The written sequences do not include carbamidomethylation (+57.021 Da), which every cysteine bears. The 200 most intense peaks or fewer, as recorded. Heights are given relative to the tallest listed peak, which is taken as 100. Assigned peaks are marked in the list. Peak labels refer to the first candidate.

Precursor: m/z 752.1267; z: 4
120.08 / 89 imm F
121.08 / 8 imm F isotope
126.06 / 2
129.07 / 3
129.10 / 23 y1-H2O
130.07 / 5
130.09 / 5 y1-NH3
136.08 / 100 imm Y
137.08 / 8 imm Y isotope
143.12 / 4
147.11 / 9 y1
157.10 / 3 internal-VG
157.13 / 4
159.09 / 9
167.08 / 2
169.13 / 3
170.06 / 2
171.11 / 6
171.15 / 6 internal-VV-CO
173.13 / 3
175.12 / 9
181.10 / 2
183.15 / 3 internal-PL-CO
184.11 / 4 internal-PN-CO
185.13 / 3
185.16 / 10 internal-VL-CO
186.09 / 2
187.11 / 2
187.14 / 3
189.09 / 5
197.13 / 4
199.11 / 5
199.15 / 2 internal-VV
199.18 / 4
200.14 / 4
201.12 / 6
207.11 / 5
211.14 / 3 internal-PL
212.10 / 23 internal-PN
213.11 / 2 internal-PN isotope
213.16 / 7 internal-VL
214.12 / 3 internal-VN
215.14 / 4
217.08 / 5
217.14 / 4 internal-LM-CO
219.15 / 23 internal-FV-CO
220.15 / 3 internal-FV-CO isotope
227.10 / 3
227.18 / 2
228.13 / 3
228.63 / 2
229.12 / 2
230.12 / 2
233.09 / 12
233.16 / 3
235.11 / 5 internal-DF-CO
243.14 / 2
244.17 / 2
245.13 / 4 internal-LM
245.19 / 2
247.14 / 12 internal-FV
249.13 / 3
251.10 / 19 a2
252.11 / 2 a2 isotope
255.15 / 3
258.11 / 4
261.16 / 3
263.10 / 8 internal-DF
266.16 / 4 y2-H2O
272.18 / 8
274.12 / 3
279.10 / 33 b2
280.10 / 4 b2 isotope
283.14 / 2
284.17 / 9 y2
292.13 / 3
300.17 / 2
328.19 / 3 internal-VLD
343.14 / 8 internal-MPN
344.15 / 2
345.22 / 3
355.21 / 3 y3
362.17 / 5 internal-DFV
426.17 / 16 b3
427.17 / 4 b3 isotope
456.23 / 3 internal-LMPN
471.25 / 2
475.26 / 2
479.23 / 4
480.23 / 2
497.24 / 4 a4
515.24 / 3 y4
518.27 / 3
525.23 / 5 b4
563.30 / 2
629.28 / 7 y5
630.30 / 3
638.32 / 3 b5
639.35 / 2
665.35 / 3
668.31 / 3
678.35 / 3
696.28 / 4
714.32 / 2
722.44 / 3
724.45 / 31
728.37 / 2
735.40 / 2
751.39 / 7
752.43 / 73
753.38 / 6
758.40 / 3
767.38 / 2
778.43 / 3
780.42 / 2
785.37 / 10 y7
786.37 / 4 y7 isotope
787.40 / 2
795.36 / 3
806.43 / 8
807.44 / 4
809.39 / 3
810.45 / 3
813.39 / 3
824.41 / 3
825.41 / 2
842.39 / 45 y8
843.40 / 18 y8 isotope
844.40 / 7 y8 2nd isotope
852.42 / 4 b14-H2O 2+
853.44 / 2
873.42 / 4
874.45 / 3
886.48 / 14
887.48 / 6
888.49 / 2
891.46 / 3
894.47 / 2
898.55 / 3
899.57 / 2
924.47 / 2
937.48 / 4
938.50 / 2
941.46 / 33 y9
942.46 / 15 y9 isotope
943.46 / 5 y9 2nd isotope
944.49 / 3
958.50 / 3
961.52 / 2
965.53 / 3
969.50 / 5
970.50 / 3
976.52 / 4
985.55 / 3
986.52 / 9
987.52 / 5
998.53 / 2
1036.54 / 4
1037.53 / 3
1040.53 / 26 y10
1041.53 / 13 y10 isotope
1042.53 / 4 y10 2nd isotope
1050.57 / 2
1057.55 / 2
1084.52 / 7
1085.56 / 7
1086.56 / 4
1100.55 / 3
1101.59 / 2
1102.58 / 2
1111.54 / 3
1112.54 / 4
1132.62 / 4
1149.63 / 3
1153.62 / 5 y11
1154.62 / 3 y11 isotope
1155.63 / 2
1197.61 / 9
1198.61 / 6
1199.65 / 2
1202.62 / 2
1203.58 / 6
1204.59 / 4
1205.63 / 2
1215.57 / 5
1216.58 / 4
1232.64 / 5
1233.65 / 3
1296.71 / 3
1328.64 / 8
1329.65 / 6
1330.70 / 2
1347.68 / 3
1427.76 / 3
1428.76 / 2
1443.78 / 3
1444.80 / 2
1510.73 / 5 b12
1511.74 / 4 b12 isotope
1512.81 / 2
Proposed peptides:
* YDFVLDYPRPLMPNMIVVGGVNCAHK	very high
Modifications: only the fixed ones
Formula: C136H209N35O36S3
Calculated monoisotopic mass: 3004.4762 Da
Error: +0.5 ppm
Explained intensity: 54%
Cleavages seen: 15 of 25
Organism: Gallus gallus
Observed mass: 3004.478 Da
Order taken from the database: Y1-D2, D6-M12, P13-M15, G20-V21

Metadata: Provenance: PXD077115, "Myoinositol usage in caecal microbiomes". Source organism: Gallus gallus. The enzyme used for digestion was trypsin. Fragmentation by HCD; spectra measured on Q Exactive HF.